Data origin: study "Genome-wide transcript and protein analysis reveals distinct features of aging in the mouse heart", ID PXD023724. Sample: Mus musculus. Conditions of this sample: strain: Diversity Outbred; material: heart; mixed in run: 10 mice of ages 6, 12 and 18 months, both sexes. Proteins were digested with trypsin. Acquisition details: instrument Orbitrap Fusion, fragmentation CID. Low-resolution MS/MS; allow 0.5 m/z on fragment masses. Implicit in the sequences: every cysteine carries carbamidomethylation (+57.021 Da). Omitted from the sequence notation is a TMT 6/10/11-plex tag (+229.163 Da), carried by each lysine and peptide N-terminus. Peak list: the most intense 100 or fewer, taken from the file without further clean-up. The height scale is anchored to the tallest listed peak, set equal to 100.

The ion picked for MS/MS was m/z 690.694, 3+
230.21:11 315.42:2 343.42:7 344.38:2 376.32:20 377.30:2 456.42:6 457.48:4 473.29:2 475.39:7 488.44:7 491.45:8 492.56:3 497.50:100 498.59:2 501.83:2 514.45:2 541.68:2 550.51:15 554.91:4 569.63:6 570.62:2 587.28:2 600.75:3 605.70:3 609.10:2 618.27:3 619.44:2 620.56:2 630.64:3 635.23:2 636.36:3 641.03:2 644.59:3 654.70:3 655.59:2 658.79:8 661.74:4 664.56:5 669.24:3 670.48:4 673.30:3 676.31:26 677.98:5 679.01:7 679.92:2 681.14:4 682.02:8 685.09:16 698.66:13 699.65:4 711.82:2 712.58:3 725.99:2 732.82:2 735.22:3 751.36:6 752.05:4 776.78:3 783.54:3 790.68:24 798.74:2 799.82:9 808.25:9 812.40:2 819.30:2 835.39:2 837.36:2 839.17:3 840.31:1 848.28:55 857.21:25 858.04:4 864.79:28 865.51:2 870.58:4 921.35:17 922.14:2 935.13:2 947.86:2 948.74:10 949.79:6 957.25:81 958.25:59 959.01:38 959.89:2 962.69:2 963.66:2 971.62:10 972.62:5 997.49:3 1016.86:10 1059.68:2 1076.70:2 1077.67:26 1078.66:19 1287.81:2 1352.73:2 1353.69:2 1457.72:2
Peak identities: y(1) = 376.32; y(2) = 491.45; y(4) = 783.54; y(5) = 870.58; y(6) = 971.62; y(7)^2+ = 554.91; y(10)^2+ = 751.36; y(11)^2+ = 808.25; y(12)^2+ = 864.79; b(1) = 343.42; b(2) = 456.42; b(3) = 569.63; b(4) = 698.66; b(6) = 962.69; b(7)^2+ = 550.51; b(9) = 1287.81; b(9)^2+ = 644.59; b(10)^2+ = 725.99; b(11)^2+ = 790.68; b(12)^2+ = 848.28; a(1) = 315.42; prec-H2O^3+ = 685.09; y(1) isotope = 377.30; y(2) isotope = 492.56; b(3) isotope = 570.62; b(4) isotope = 699.65; b(6) isotope = 963.66; y(6) isotope = 972.62
Top candidate: LLLEYTDTSYEDK with a sodium ion in place of a proton (+21.982 Da); the site is not settled (tentative)
Observed mass: 2069.060 Da